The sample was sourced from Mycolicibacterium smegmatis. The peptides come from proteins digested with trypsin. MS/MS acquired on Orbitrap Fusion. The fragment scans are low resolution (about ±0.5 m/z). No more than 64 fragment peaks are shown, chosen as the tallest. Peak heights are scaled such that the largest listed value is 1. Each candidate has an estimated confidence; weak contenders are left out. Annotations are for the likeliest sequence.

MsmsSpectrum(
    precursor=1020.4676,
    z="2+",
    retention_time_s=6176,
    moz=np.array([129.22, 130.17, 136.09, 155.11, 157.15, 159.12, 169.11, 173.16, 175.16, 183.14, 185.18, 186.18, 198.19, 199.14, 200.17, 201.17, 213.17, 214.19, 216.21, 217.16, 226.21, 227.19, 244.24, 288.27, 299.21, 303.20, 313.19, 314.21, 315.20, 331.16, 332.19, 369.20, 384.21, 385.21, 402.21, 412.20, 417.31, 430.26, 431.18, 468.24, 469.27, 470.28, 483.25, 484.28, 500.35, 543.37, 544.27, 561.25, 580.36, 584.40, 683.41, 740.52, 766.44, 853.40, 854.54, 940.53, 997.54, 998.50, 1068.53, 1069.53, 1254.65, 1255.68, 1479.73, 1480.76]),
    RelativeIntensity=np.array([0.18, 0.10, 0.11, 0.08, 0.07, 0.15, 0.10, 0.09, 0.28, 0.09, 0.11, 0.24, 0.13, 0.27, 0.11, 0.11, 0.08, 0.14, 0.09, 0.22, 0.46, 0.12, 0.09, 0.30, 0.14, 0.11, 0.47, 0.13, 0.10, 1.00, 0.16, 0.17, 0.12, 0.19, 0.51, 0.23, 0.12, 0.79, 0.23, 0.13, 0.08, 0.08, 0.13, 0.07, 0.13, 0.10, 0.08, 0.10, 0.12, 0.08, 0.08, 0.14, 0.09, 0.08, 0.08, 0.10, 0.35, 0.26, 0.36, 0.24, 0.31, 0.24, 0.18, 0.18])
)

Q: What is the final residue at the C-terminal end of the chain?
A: R = arginine.

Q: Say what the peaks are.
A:
y1 +R	175.16
y2 +L	288.27
y3 +E	417.31
y4 +Y	580.36
y5 +W	766.44
y6 +S	853.40
y7 +S	940.53
y8 +G	997.54
y9 +A	1068.53
y10 +W	1254.65
y12 +PQ	1479.73
y12++	740.52
b2 +DT	217.16
b3 +N	331.16
b4 +V	430.26
b5 +M	561.25
y1-H2O	157.15
b2-H2O	199.14
b3-H2O	313.19
b4-H2O	412.20
b5-H2O	543.37
a3	303.20
a4	402.21
Imm-Y	136.09
Imm-W	159.12
b4 iso1	431.18
y8 iso1	998.50
y9 iso1	1069.53
y10 iso1	1255.68
y12 iso1	1480.76

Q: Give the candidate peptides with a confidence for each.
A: DTNVMPQWAGSSWYELR
Assignment confidence: confident, 99%
Other possibilities: none